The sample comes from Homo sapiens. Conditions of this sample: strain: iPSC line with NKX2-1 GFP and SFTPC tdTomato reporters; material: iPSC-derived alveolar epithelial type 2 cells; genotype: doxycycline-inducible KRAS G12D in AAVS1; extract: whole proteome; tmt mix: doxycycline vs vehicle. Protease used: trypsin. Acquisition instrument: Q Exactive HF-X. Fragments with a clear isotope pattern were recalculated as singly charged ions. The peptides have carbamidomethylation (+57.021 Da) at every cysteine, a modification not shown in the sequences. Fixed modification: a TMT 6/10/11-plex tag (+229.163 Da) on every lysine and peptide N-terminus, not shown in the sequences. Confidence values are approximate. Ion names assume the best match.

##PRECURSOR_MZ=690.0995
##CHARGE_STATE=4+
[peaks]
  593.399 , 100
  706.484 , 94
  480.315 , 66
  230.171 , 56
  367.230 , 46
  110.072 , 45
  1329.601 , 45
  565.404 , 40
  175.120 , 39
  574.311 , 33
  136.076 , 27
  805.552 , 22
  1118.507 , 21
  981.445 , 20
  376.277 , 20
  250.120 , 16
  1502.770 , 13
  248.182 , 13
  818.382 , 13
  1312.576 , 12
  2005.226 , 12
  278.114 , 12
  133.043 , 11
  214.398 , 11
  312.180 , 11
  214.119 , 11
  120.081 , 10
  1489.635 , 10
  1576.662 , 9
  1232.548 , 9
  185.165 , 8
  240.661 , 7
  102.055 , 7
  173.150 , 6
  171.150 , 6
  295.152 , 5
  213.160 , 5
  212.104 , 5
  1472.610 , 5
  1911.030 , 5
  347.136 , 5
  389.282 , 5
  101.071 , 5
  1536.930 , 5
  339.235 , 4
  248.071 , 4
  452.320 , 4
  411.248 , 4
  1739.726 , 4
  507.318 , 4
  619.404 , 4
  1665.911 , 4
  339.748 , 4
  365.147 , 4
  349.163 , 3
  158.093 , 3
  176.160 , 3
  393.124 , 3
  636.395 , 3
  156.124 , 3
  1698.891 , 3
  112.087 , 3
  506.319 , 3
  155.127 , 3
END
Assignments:
m/z 175.120: y1 +R
m/z 312.180: y2 +H
m/z 411.248: y3 +V
m/z 574.311: y4 +Y
m/z 818.382: y6 +ED
m/z 981.445: y7 +Y
m/z 1118.507: y8 +H
m/z 1232.548: y9 +N
m/z 1329.601: y10 +P
m/z 1489.635: y11 +C
m/z 1576.662: y12 +S
m/z 1739.726: y13 +Y
m/z 367.230: b1 +H
m/z 480.315: b2 +L
m/z 240.661: b2^2+
m/z 593.399: b3 +I
m/z 706.484: b4 +L
m/z 805.552: b5 +V
m/z 158.093: y1-17
m/z 295.152: y2-17
m/z 1312.576: y10-17
m/z 1472.610: y11-17
m/z 339.235: a1
m/z 452.320: a2
m/z 565.404: a3
m/z 185.165: internal LV-28
m/z 212.104: internal PN
m/z 213.160: internal LV
m/z 214.119: internal VN
m/z 248.071: internal SC
m/z 250.120: internal NY-28
m/z 278.114: internal NY
m/z 347.136: internal NYS-18
m/z 349.163: internal PNH
m/z 365.147: internal NYS
m/z 102.055: imm. E
m/z 110.072: imm. H
m/z 112.087: imm. R-17
m/z 133.043: imm. C(cam)
m/z 136.076: imm. Y
m/z 230.171: cleaved tag
Sequence: HLILVVNYSCPNHYEDYVHR
How sure: very strong
Modifications: only the fixed ones; Monoisotopic mass: 2756.3696 Da; Explained intensity: 85%; Bond coverage: 17 of 19; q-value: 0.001; Source protein: Probable ATP-dependent RNA helicase DDX46 (DDX46, Q7L014); Position in protein: 687-706; Neutral mass: 2756.369 Da